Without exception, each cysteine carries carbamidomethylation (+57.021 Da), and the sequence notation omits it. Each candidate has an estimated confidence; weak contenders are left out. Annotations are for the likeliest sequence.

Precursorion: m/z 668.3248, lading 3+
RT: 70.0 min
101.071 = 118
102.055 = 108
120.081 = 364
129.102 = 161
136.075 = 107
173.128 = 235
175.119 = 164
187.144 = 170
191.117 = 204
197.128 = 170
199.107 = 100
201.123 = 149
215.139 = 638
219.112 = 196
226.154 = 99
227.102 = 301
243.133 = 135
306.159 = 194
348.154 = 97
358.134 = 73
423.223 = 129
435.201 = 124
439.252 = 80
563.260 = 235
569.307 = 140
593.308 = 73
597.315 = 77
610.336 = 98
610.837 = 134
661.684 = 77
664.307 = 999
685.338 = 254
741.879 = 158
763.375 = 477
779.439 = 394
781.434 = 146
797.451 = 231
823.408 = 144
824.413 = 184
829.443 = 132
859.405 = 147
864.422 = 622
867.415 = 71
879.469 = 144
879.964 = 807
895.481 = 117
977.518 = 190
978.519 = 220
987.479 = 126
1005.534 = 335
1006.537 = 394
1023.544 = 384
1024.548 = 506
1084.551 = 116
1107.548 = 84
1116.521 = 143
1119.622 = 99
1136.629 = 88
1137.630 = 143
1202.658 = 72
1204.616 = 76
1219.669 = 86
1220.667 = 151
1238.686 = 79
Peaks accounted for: 175.119 [y1], 859.405 [y7], 1084.551 [y9], 685.338 [y12^2], 741.879 [y13^2], 823.408 [y14^2], 358.134 [b3], 101.071 [imm. Q], 136.075 [imm. Y]
Possible sequences:
#1 DNQYIGPMPKPTDAWNR	90%
PTMs: none | Intensity explained: 10% | Bonds covered: 6 of 16 | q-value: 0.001 | Order not fixed by the main ion series: D1-Q3, G6-M8, P9-K10, P11-N16
Probably co-isolated: ELTSRPLPEITVTQEMR/3 at m/z 667.35, with 243.133 [b2], 306.159 [y2], 435.201 [y3], 563.260 [y4], 664.307 [y5], 763.375 [y6], 797.451 [b7], 864.422 [y7], 1023.544 [b9], 1136.629 [b10]

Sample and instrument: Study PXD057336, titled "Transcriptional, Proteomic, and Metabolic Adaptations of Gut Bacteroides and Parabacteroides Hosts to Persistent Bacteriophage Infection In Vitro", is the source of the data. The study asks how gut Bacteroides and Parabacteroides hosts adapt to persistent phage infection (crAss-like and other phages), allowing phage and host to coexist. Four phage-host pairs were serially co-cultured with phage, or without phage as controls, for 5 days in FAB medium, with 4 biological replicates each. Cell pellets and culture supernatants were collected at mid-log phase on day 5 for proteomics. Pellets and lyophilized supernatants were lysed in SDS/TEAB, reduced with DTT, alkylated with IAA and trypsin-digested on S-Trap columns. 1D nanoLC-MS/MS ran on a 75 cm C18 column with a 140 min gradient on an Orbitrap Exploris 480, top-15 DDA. enzyme=trypsin. Instrument: Orbitrap Exploris 480 (fragmentation by HCD).